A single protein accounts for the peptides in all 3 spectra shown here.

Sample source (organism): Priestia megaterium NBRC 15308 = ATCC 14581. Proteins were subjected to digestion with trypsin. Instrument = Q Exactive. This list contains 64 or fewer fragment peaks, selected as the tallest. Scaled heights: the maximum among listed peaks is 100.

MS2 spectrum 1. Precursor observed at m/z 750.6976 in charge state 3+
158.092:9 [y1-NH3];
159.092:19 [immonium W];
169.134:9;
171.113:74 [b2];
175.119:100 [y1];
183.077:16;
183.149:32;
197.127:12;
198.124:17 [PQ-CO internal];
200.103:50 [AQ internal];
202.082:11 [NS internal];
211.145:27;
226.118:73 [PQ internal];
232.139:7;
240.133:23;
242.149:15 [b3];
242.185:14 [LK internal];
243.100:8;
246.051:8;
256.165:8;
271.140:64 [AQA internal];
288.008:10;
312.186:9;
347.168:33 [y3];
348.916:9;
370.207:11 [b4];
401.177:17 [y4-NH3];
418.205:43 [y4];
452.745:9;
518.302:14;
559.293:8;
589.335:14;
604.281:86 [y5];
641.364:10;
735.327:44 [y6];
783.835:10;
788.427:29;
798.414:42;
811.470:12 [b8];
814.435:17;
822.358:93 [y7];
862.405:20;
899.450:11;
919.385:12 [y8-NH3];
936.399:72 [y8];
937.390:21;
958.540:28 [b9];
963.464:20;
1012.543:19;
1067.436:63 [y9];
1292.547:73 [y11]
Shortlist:
#1 AVAQALKEFPQMNSMWAGDR (99%)

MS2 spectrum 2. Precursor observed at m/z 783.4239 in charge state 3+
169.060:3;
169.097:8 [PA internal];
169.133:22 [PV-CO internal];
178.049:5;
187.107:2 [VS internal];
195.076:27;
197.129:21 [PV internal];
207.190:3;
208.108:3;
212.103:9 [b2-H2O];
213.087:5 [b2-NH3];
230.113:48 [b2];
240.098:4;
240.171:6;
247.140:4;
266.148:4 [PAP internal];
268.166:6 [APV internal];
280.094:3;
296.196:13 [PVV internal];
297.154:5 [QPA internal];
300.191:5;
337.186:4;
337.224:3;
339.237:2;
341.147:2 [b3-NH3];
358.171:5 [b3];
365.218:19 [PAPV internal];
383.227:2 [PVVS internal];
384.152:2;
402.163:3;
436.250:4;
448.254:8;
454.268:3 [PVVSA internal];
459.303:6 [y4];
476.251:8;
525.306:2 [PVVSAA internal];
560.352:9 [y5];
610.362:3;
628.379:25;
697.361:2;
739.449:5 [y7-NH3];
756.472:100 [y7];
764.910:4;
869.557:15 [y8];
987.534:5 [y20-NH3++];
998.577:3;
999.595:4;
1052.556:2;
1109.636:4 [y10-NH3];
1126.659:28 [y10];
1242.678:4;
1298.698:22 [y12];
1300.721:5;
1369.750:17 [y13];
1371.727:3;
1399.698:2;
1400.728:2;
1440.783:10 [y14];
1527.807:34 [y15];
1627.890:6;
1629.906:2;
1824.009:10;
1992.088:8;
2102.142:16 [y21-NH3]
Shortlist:
#1 TQQPAPVVSAAGDQEIPVTGVRK (99%)

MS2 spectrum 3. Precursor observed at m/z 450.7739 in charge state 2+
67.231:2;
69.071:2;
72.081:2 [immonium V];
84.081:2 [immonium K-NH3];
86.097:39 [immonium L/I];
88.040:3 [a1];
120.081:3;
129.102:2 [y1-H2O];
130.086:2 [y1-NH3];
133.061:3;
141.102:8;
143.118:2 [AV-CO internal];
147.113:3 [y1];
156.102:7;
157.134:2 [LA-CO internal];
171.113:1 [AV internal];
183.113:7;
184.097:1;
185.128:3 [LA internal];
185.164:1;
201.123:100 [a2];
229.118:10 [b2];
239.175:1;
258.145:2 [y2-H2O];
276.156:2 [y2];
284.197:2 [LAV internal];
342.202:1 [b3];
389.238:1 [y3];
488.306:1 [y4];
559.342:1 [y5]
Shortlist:
#1 DILAVIEK (99%)

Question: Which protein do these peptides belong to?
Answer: Dihydrolipoamide acetyltransferase component of pyruvate dehydrogenase complex (BG04_1355, A0A0B6AQP5).

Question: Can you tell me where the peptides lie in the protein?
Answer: DILAVIEK (143-150), TQQPAPVVSAAGDQEIPVTGVRK (177-199), AVAQALKEFPQMNSMWAGDR (254-273).

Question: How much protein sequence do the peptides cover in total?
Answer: 51 of 419 residues (12%).